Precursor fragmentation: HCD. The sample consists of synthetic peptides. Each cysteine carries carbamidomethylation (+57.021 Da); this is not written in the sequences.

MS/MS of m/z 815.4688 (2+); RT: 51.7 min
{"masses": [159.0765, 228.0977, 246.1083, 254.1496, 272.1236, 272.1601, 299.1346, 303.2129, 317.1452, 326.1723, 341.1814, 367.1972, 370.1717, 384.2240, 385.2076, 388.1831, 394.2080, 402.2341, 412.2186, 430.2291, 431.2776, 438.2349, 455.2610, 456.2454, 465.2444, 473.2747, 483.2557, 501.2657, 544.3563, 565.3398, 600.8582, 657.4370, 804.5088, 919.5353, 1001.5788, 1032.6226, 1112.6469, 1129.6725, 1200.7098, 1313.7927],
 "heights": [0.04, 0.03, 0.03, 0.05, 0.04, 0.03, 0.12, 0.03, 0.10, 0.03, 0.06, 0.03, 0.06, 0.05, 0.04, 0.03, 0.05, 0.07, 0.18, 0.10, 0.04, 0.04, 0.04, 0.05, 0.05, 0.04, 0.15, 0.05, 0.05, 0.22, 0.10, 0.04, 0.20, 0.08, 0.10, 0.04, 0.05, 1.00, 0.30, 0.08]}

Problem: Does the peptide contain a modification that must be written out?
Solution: None to report.

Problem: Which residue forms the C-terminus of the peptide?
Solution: Lysine, symbol K.

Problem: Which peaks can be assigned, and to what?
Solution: b2 = 159.0765 | SGT-H2O internal = 228.0977 | SGT internal = 246.1083 | GTL-H2O internal = 254.1496 | GTL internal = 272.1601 | b4-H2O = 299.1346 | y2 = 303.2129 | b4 = 317.1452 | PLD internal = 326.1723 | a5 = 402.2341 | b5-H2O = 412.2186 | b5 = 430.2291 | a6 = 473.2747 | b6-H2O = 483.2557 | b6 = 501.2657 | y4 = 544.3563 | y9++ = 565.3398 | y10++ = 600.8582 | y5 = 657.4370 | y6 = 804.5088 | y7 = 919.5353 | y8 = 1032.6226 | y9-NH3 = 1112.6469 | y9 = 1129.6725 | y10 = 1200.7098 | y11 = 1313.7927

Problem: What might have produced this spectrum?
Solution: ASGTLAPLDFLLQRK 99%

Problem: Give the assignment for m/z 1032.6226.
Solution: Ion: y8. m/z: 1032.6226. Corresponds to the last 8 residues (LDFLLQRK), charge 1+.

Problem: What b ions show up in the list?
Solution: b2, b4, b5 and b6.

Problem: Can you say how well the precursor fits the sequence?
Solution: The computed m/z is 815.4698; the error is therefore -1.2 ppm.

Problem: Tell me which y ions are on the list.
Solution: y2, y4, y5, y6, y7, y8, y9, y10 and y11.